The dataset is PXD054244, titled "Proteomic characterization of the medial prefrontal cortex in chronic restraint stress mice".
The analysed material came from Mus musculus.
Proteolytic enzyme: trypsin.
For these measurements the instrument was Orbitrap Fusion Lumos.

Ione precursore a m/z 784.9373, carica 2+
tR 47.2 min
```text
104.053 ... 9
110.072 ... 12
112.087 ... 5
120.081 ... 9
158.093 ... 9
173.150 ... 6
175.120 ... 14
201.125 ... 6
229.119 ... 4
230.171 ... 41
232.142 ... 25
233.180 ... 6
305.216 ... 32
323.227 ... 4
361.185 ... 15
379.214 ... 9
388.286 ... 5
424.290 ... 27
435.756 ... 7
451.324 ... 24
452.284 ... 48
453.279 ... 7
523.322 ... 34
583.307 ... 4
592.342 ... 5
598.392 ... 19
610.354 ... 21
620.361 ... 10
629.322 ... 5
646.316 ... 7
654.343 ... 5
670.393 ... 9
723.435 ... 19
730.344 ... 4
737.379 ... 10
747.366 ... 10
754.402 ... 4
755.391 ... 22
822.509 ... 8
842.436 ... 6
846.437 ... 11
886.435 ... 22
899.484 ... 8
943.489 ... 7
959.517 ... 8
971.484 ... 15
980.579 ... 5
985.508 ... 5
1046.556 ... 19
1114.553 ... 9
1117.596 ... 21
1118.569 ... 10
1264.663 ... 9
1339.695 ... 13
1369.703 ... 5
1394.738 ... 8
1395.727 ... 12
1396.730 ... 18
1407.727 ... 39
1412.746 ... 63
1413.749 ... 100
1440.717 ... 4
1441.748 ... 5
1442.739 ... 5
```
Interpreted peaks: 451.324 y1+ +K[TMTpro], 598.392 y2+ +F, 1046.556 y6+, 1117.596 y7+ +A, 452.284 b1+ +[TMTpro]-F, 523.322 b2+ +A, 971.484 b6+, 1118.569 b7+ +F, 424.290 a1+, 610.354 a3+, 943.489 a6+, 104.053 imm(M), 120.081 imm(F), 305.216 tag ion
Best match: [TMTpro]-FADTMTFK[TMTpro]
Posterior probability: 90%
Close rivals: none close
Calculated monoisotopic mass: 1567.8565 Da
Share of listed intensity explained: 31%
Cleavages seen: 4 of 7
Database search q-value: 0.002
Protein's organism: Mus musculus
Observed mass: 1567.860 Da
Order taken from the database: D3-T6